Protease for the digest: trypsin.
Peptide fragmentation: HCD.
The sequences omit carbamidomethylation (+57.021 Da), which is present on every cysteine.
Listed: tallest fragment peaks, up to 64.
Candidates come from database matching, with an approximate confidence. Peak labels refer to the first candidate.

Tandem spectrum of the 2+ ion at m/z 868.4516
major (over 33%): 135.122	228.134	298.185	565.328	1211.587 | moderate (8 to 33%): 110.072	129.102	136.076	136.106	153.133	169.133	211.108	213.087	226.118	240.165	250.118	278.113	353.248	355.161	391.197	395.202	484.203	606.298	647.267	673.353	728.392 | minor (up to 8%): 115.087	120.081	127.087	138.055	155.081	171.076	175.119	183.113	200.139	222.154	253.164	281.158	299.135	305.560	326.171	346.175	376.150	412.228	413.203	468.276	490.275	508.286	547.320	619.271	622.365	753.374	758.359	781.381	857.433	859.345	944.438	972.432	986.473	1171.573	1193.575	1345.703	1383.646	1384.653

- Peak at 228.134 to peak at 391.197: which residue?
  Peak-to-peak difference 163.063; matches tyrosine (Y), residue mass 163.063.

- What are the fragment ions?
  153.133 (y1), 240.165 (y2), 353.248 (y3), 468.276 (y4), 565.328 (y5), 728.392 (y6), 857.433 (y7), 986.473 (y8), 1211.587 (y10), 606.298 (y10++), 1345.703 (y11), 673.353 (y11++), 228.134 (b2), 391.197 (b3), 622.365 (b5), 1171.573 (b9), 1383.646 (b11), 135.122 (y1-H2O), 136.106 (y1-NH3), 222.154 (y2-H2O), 547.320 (y5-H2O), 1193.575 (y10-H2O), 211.108 (b2-NH3), 508.286 (b4-NH3), 200.139 (a2), 213.087 (internal-PD), 226.118 (internal-PQ), 250.118 (internal-NY-CO), 278.113 (internal-NY), 298.185 (internal-YK[Label:13C(6)]), 326.171 (internal-PDL), 355.161 (internal-PQE), 376.150 (internal-YPD), 412.228 (internal-NYK[Label:13C(6)]), 413.203 (internal-PDLS), 484.203 (internal-PQEE), 647.267 (internal-PQEEY), 136.076 (immonium Y), 1384.653 (b11 isotope)

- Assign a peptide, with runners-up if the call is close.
  1. LNYK[Label:13C(6)]PQEEYPDLSK[Label:13C(6)] (prob. 99%)